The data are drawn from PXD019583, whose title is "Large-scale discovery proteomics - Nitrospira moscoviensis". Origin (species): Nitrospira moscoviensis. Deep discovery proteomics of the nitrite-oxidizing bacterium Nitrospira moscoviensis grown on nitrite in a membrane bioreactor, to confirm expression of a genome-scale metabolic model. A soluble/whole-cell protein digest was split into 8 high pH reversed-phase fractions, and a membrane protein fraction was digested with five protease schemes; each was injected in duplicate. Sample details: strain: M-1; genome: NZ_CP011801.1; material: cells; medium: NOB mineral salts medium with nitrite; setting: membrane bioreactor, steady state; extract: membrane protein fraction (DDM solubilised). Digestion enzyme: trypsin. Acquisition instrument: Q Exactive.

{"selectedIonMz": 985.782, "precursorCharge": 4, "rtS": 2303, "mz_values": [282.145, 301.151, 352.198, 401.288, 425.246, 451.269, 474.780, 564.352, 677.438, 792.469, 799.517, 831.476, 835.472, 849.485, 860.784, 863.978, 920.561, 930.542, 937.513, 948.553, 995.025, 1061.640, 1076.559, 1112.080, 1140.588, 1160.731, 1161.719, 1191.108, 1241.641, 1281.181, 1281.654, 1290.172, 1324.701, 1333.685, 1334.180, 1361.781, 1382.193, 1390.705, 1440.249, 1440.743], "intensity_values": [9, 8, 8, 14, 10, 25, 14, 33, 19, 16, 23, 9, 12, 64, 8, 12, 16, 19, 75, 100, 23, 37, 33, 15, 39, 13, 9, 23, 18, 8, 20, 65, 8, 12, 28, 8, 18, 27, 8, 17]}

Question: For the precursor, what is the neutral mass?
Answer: That works out to 3939.099 Da: (m/z − 1.00728) × 4.

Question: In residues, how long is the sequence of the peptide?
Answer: 36 amino acid residues.

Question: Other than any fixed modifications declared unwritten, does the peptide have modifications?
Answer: No modifications to list.

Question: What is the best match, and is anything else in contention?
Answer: HTLVLIDGVIVNSPTTGAYDFGNLTAENIDRIEILR, 0.99

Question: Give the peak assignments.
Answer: 401.288: y3, 799.517: y6, 835.472: y14++, 863.978: y15++, 937.513: y16++, 995.025: y17++, 1076.559: y18++, 1112.080: y19++, 1140.588: y20++, 1191.108: y21++, 1241.641: y22++, 1290.172: y23++, 1333.685: y24++, 1390.705: y25++, 1440.249: y26++, 352.198: b3, 451.269: b4, 564.352: b5, 677.438: b6, 792.469: b7, 849.485: b8, 425.246: b8++, 948.553: b9, 474.780: b9++, 1061.640: b10, 1361.781: b13, 1281.654: y23-NH3++, 1382.193: y25-NH3++, 831.476: b8-H2O, 930.542: b9-H2O, 920.561: a9, 301.151: int. VNS, 1334.180: y24++ isotope, 1440.743: y26++ isotope